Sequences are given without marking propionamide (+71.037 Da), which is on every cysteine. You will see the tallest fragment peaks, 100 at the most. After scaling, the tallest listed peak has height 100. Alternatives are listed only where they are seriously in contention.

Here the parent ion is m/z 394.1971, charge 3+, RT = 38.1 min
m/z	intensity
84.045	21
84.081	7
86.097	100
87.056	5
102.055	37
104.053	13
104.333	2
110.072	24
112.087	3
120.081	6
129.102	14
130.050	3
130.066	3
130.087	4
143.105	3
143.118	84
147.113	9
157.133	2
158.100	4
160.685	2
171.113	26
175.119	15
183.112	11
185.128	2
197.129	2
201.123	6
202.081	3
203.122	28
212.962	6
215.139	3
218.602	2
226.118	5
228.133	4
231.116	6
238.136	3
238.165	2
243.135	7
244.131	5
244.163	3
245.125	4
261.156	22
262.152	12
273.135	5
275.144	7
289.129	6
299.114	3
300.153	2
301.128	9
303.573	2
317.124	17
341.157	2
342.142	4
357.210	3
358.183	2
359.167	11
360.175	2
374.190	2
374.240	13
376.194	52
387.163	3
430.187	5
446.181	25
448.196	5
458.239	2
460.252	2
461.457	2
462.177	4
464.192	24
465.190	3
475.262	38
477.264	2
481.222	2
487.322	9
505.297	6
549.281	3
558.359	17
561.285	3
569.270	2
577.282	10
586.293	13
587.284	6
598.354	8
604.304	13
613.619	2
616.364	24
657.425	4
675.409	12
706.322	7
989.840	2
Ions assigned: Imm-E-H2O at 84.05 | Imm-L/I at 86.10 | Imm-N at 87.06 | Imm-E at 102.06 | Imm-H at 110.07 | Imm-R-NH3 at 112.09 | Imm-F at 120.08 | y1 at 175.12 | int. NS at 202.08 | int. IE-CO at 215.14 | y4++ at 238.14 | int. IE at 243.14 | y2-NH3 at 245.13 | y2 at 262.15 | a2 at 289.13 | b2-H2O at 299.11 | b2 at 317.12 | y3-H2O at 358.18 | y3-NH3 at 359.17 | y3 at 376.19 | b3-H2O at 446.18 | y4-NH3 at 458.24 | b3 at 464.19 | y4 at 475.26 | a4 at 549.28 | b4 at 577.28 | y5-H2O at 586.29 | y5-NH3 at 587.28 | y5 at 604.30 | b5 at 706.32
Suggested sequence: H[Oxidation]YFIEVNSR
Assignment confidence: 70%
Also possible: something unlisted [30%]
Observed mass: 1179.569 Da

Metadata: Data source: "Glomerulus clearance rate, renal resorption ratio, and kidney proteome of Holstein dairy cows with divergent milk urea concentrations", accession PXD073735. The biological source of the sample is Bos taurus. Conditions of this sample: strain: German Holstein; material: kidney cortex and medulla; medium: total mixed ration, 15% crude protein. Proteolysis was carried out with trypsin. Analysis was carried out on Q Exactive HF.